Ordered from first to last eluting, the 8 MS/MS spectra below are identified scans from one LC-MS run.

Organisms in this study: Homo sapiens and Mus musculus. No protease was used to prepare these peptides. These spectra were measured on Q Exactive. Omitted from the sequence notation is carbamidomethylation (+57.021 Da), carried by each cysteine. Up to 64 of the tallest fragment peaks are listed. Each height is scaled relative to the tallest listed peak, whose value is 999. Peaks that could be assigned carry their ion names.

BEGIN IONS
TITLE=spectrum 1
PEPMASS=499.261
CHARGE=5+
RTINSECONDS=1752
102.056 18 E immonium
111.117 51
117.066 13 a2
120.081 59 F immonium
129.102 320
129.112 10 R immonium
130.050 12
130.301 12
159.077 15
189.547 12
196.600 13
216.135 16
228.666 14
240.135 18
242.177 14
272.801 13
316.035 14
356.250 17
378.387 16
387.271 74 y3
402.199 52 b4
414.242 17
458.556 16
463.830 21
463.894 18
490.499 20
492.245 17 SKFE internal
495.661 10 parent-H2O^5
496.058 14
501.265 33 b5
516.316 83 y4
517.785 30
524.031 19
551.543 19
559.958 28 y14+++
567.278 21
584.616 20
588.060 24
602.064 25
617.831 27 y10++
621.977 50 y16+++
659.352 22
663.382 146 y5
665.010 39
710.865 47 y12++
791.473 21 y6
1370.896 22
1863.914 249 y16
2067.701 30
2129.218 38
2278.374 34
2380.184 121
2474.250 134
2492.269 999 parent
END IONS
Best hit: SGKEVKGEEKGENQNSKFEVRL
Certainty: strong
Calculated mass: 2491.2667 Da
Explained intensity: 61%
Species: Mus musculus
Observed mass: 2491.269 Da

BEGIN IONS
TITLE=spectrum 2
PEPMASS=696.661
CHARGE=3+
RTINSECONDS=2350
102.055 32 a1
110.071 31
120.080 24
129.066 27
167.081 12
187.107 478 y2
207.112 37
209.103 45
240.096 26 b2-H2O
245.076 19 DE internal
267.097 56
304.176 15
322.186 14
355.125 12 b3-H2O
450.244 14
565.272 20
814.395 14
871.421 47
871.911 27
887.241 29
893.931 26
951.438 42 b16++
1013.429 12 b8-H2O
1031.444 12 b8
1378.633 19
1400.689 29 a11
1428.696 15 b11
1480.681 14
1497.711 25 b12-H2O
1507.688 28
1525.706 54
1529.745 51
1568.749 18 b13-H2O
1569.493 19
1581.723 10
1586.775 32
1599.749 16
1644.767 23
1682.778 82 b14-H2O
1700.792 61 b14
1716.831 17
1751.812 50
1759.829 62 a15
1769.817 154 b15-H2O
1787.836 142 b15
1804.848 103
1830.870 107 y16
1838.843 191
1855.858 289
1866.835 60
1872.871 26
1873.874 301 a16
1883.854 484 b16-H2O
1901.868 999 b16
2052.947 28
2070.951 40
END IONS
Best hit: EQDEMRLELQRSANSNPA
Certainty: strong
Calculated mass: 2086.9702 Da
Explained intensity: 67%
Observed mass: 2086.961 Da

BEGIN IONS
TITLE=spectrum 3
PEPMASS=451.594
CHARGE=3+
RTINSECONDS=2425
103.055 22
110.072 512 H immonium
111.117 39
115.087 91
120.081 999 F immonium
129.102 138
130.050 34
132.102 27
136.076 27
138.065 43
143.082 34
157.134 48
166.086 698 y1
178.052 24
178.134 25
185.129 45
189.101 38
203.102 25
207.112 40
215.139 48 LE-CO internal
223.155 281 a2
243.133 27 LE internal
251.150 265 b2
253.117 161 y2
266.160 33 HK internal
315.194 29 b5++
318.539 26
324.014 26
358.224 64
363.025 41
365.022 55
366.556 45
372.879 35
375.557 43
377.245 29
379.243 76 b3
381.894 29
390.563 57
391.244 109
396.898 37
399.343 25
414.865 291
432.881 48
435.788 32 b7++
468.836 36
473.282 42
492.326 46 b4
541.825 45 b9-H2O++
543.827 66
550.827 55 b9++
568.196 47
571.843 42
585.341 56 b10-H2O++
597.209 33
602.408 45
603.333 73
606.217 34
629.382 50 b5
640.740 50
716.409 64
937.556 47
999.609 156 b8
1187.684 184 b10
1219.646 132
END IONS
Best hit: HLKLHKLETSF
Certainty: strong
Calculated mass: 1351.7612 Da
Explained intensity: 61%
Species: Mus musculus
Observed mass: 1351.760 Da

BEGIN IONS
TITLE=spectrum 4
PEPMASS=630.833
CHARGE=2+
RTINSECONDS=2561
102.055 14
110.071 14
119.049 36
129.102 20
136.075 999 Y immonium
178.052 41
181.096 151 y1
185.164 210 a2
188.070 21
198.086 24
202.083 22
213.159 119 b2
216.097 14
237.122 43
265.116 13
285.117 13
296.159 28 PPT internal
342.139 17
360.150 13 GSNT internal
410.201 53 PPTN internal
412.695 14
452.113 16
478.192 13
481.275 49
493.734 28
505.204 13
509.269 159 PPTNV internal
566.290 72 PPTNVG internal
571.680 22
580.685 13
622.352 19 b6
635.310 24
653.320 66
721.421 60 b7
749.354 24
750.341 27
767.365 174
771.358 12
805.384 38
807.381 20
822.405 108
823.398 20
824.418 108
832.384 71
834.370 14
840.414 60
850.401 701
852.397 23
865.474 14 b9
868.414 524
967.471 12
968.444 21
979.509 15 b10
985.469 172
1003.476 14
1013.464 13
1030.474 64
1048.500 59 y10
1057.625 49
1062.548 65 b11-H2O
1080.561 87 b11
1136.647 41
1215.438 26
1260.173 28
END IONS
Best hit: VLPPTNVGSNTY-(amid)
Certainty: very strong
Calculated mass: 1259.6510 Da
Explained intensity: 42%
Species: Mus musculus
Observed mass: 1259.651 Da

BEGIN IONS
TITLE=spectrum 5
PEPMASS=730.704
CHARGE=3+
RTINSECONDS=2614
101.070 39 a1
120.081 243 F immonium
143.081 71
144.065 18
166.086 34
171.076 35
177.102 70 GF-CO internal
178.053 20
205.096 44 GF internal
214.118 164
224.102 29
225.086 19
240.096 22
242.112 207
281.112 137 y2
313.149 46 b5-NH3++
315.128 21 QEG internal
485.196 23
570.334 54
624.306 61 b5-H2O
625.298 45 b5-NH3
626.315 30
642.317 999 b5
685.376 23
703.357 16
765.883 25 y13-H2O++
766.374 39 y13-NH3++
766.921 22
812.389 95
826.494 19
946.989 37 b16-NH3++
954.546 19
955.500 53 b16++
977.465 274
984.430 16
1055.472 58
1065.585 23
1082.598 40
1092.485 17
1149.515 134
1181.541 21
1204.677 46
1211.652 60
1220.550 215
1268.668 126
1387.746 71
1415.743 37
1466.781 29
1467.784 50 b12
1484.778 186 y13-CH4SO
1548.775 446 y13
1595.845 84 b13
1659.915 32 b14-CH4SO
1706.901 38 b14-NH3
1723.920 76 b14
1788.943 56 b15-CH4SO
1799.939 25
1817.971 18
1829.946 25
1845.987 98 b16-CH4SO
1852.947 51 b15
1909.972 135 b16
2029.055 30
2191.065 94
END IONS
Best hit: QLERDPRIKM(ox)ALQQEGFD
Certainty: strong
Calculated mass: 2189.0899 Da
Explained intensity: 58%
Species: Mus musculus
Observed mass: 2189.090 Da

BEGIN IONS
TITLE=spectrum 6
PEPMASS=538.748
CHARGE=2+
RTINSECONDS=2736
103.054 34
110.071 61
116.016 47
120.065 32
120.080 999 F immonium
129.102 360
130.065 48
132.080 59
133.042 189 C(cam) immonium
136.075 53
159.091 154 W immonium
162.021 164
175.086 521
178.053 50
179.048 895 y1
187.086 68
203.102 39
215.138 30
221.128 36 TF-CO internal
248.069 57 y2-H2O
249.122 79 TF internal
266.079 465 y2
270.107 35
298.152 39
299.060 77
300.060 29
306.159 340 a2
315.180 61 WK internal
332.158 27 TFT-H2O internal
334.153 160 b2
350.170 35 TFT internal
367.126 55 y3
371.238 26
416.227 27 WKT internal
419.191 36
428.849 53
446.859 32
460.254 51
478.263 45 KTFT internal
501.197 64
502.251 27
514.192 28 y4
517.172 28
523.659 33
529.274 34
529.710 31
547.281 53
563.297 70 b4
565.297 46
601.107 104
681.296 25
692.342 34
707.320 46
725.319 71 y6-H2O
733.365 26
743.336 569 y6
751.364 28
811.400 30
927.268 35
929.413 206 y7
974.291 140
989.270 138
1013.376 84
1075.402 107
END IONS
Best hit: FWKTFTSC
Certainty: very strong
Calculated mass: 1075.4797 Da
Explained intensity: 60%
Observed mass: 1075.481 Da

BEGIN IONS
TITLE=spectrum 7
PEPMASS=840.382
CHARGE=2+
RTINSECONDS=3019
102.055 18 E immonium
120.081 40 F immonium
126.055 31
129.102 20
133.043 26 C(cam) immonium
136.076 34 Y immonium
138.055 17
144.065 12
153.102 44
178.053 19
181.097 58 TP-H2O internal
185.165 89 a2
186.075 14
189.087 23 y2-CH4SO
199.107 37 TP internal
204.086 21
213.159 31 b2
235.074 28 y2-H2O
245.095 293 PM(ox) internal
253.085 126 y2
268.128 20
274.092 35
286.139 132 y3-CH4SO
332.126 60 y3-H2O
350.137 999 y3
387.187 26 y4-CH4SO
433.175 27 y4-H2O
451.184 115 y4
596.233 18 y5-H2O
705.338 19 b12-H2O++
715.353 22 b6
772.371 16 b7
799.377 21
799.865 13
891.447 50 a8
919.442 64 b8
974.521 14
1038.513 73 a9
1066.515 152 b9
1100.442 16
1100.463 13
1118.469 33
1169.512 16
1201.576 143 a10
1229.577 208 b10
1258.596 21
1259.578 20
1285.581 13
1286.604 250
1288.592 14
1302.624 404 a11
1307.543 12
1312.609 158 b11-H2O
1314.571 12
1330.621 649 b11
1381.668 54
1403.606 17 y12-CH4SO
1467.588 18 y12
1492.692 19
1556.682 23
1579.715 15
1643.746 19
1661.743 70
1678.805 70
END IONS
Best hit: LVCGERGFFYTPM(ox)S
Certainty: very strong
Calculated mass: 1678.7483 Da
Explained intensity: 81%
Species: Mus musculus
Observed mass: 1678.749 Da

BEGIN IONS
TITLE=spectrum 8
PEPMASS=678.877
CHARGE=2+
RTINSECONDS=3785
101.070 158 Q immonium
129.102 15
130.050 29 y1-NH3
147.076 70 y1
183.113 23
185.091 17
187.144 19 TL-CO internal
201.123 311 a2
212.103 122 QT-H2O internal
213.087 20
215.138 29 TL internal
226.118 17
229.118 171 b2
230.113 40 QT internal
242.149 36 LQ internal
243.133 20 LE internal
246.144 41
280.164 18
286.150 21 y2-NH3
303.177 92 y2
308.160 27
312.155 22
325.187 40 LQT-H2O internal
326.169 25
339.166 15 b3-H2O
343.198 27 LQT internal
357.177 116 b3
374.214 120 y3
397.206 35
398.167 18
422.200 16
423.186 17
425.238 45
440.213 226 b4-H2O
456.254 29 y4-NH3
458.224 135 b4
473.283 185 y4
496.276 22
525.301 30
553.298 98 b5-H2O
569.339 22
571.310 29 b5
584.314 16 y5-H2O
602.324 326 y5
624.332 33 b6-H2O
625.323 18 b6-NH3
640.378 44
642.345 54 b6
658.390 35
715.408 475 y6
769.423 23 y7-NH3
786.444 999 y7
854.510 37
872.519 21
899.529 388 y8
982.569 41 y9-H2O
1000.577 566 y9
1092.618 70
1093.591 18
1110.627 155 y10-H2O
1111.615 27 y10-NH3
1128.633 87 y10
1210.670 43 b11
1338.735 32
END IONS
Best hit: DLQTLALEVARQ
Certainty: very strong
Calculated mass: 1355.7409 Da
Explained intensity: 89%
Species: Mus musculus
Observed mass: 1355.739 Da